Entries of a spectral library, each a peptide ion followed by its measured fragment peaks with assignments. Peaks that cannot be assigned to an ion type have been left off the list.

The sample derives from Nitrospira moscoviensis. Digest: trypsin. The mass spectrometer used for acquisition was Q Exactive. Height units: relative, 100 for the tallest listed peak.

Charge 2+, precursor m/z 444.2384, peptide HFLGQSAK
84.04 3 imm. Q-NH3
84.08 13 imm. K-NH3
86.10 5 imm. L/I
101.07 5 imm. Q
110.07 100 imm. H
120.08 4 imm. F
129.10 19 y1-H2O
130.09 15 y1-NH3
147.11 18 y1
218.15 5 y2
233.16 2 internal FL-CO
257.14 27 a2
261.16 3 internal FL
285.13 23 b2
287.17 2 y3-H2O
292.15 2 b5++
305.18 11 y3
326.67 2 b6-H2O++
380.21 7 b3-H2O
398.22 3 b3
455.23 3 b4
490.26 7 y5
583.30 3 b5
603.34 11 y6
652.31 3 b6-H2O
750.40 7 y7
ID confidence: 0.99

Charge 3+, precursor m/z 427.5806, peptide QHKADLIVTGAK
101.07 11 a1
110.07 16 imm. H
129.10 80 y1-H2O
130.09 39 y1-NH3
147.11 67 y1
200.14 9 y2-H2O
201.12 23 y2-NH3
218.15 25 y2
230.11 7 internal TGA
248.11 28 b2-H2O
249.10 28 b2-NH3
266.12 15 b2
275.17 60 y3
281.64 15 b5-H2O++
282.13 13 b5-NH3++
300.15 7 internal ADL
329.18 11 internal VTGA
338.18 22 b6-H2O++
358.21 8 y4-H2O
376.22 100 y4
394.72 7 b7-H2O++
448.23 8 b4-NH3
457.28 11 y5-H2O
475.29 95 y5
562.27 17 b5-H2O
563.25 22 b5-NH3
588.37 17 y6
675.36 18 b6-H2O
676.34 34 b6-NH3
693.36 8 b6
ID confidence: 0.99

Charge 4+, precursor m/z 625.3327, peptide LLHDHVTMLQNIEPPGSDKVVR
175.12 50 y1
199.18 13 a2
227.17 6 b2
257.16 8 y2-NH3
274.19 12 y2
339.17 7 internal PPGS
356.19 5 internal LQN
373.25 6 y3
399.72 16 b7-H2O++
408.72 22 b7++
429.24 44 y8++
465.24 11 b8-H2O++
474.24 19 b8++
477.77 100 y9++
501.35 17 y4
530.79 9 b9++
533.28 27 y10-H2O++
588.33 11 a5
595.31 8 y16+++
616.31 15 b5
643.31 6 b11-NH3++
651.83 6 b11++
715.39 15 b6
760.43 18 y7
798.43 9 b7-H2O
816.43 11 b7
832.93 20 y15-H2O++
840.46 7 y8-NH3
857.48 48 y8
929.46 10 b8-H2O
936.52 6 y9-H2O
937.51 6 y9-NH3
947.47 18 b8
954.53 67 y9
1060.55 12 b9
1083.58 10 y10
ID confidence: 0.99